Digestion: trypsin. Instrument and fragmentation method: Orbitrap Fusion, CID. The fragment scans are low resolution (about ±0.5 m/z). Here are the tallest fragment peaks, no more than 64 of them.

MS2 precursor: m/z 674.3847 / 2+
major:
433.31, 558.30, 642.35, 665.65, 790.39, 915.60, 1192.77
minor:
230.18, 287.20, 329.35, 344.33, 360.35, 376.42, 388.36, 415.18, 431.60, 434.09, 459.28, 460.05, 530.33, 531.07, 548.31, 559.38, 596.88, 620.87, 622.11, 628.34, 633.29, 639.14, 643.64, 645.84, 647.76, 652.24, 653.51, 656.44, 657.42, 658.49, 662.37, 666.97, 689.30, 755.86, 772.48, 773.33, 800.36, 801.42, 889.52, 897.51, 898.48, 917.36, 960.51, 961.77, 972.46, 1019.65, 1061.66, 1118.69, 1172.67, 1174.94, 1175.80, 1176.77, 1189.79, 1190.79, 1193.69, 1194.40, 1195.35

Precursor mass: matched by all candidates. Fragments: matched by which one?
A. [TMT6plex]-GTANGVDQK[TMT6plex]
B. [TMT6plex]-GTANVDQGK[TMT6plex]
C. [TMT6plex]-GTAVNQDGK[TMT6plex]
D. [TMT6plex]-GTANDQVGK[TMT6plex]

Choice C, [TMT6plex]-GTAVNQDGK[TMT6plex].

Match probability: 0.99
Marked peaks:
376.42: y1
433.31: y2
548.31: y3
790.39: y5
889.52: y6
960.51: y7
1061.66: y8
287.20: b1
388.36: b2
459.28: b3
558.30: b4
800.36: b6
915.60: b7
972.46: b8
658.49: y4-H2O
773.33: y5-NH3
898.48: b7-NH3
360.35: a2
665.65: prec-H2O 2+
559.38: b4 iso1
801.42: b6 iso1